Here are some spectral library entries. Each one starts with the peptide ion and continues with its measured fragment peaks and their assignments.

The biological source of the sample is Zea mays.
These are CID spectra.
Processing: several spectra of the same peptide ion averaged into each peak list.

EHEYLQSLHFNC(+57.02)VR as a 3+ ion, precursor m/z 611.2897
  1160.551   6% <y9>
  1058.496   12%
  1032.490   23% <y8>
  1001.468   13%
  1000.460   8% <b8>
  982.449   10% <b8-H2O>
  945.456   12% <y7>
  887.378   12% <b7>
  869.367   14% <b7-H2O>
  851.355   9%
  832.376   66% <y6>
  800.346   10% <b6>
  799.420   11%
  783.367   69% <y12(2+)>
  782.334   8% <b6-H2O>
  774.862   14% <y12-NH3(2+)>
  774.359   13% <y12-H2O(2+)>
  718.848   41% <y11(2+)>
  695.318   82% <y5>
  684.393   12%
  672.288   15% <b5>
  654.277   10% <b5-H2O>
  637.316   30% <y10(2+)>
  605.276   100% <precursor-H2O(3+)>
  599.606   17%
  580.776   18% <y9(2+)>
  572.264   17% <y9-NH3(2+)>
  571.768   9% <y9-H2O(2+)>
  568.267   42% <y13(3+)>
  559.207   13% <b4>
  548.252   38% <y4>
  541.195   16% <b4-H2O>
  514.290   31%
  416.690   23% <y6(2+)>
  396.144   25% <b3>
  378.134   20% <b3-H2O>
  267.103   26% <b2>
  249.092   15% <b2-H2O>
Estimated probability: 0.99

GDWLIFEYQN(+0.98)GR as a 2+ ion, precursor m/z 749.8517
  1187.557   4%
  1140.557   11% <y9>
  1086.508   3%
  1027.470   46% <y8>
  1024.460   3% <b8>
  968.474   3%
  939.443   6%
  914.387   100% <y7>
  897.370   5%
  896.378   3% <y7-H2O>
  862.411   2%
  855.392   4%
  781.336   5%
  767.321   38% <y6>
  753.368   6%
  742.344   7%
  741.338   3%
  732.362   7% <b6>
  714.340   2%
  704.364   3% <a6>
  687.338   3%
  664.318   3% <y10(2+)+i>
  663.818   2% <y10(2+)>
  638.280   27% <y5>
  619.276   5%
  585.294   21% <b5>
  574.249   2%
  567.280   2% <b5-H2O>
  557.299   7% <a5>
  540.269   3%
  475.219   11% <y4>
  472.212   36% <b4>
  444.216   12% <a4>
  426.207   3%
  359.129   42% <b3>
  347.162   7% <y3>
  341.118   8% <b3-H2O>
  300.165   4% <int(WL)>
  232.136   5% <y2>
Estimated probability: 0.99

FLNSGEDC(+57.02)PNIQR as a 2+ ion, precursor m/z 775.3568
  1291.536   23%
  1289.532   27% <y11>
  1176.491   25%
  1175.511   76% <y10>
  1157.466   18% <y10-H2O>
  1088.461   63% <y9>
  930.445   16%
  924.353   22%
  908.406   16%
  902.404   96% <y7>
  857.057   21%
  838.412   16%
  787.374   46% <y6>
  770.345   25% <y6-NH3>
  767.806   20%
  766.835   93% <precursor-NH3(2+)>
  766.404   18%
  766.350   26% <precursor-H2O(2+)>
  757.826   29%
  754.340   23%
  735.827   19%
  718.343   23%
  671.164   16%
  662.763   18%
  648.288   29% <b6>
  645.280   59% <y11(2+)>
  636.698   17%
  636.264   20% <y11-H2O(2+)>
  631.263   21% <b6-NH3>
  629.246   39%
  628.339   27%
  627.351   100% <y5>
  623.175   18%
  617.313   18%
  571.775   19%
  555.275   17%
  462.231   50% <b4>
  416.252   31% <y3>
  303.179   49% <y2>
  213.091   18%
Estimated probability: 0.99